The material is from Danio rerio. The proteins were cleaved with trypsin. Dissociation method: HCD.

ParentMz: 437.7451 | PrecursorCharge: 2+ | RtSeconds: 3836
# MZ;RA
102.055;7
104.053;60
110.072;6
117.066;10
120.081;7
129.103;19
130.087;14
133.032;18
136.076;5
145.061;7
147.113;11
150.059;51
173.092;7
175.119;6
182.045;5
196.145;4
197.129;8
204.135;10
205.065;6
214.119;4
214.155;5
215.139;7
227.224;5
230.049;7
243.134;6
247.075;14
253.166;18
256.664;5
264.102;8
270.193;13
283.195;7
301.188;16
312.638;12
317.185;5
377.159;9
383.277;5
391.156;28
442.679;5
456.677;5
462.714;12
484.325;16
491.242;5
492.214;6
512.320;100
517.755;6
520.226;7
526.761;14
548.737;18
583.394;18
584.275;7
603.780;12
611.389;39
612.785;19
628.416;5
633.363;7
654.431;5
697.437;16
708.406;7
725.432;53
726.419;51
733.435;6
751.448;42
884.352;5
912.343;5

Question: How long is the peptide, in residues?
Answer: The peptide has 7 residues.

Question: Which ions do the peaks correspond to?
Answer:
y1	150.059
y2	264.102
y4	492.214
b2	270.193
b3	383.277
b4	512.320
b4(2+)	256.664
b5	611.389
b6	725.432
y2-NH3	247.075
b2-NH3	253.166
b6-NH3	708.406
a4	484.325
a5	583.394
a6	697.437
int(VN)	214.119
int(LE-CO)	215.139
int(LE)	243.134
imm E	102.055
imm M	104.053

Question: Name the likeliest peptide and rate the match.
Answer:
1) LRLEVNM [95%]

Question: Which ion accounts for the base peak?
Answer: The m/z 512.320 peak is b4, meaning the first 4 residues (LRLE), charge 1+.

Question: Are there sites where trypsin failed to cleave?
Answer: 1; cleavage was missed after R2.